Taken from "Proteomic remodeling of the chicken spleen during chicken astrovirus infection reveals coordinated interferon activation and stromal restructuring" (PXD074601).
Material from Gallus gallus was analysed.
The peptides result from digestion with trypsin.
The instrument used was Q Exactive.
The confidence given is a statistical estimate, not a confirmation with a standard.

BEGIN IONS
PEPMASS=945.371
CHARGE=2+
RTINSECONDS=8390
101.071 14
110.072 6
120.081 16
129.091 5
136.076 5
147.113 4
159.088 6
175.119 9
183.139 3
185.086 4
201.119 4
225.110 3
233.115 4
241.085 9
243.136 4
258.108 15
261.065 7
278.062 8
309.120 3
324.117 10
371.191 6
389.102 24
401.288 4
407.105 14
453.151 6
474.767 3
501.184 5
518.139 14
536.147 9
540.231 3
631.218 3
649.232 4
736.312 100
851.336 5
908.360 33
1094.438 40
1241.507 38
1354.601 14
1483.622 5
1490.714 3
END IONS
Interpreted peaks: y1 +R at 175.119; y2 +C(mmts) at 324.117; y6 at 736.312; y7 +D at 851.336; y8 +G at 908.360; y9 +W at 1094.438; y10 +F at 1241.507; y11 +L at 1354.601; y12 +E at 1483.622; b3 +EC(mmts)Q at 407.105; b4 +E at 536.147; b5 +L at 649.232; b4-18 at 518.139; b5-18 at 631.218; int(EL) at 243.136; int(QE) at 258.108; int(C(mmts)Q) at 278.062; int(QEL) at 371.191; imm Q at 101.071; imm F at 120.081
Call: EC(mmts)QELFWGDPSVEC(mmts)R
Match confidence: 0.98
Monoisotopic mass: 1888.7252 Da
Matched intensity: 77%
Bond coverage: 9 of 14
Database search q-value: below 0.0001
Protein's organism: Gallus gallus
Order taken from the database: E1-Q3, P10-E13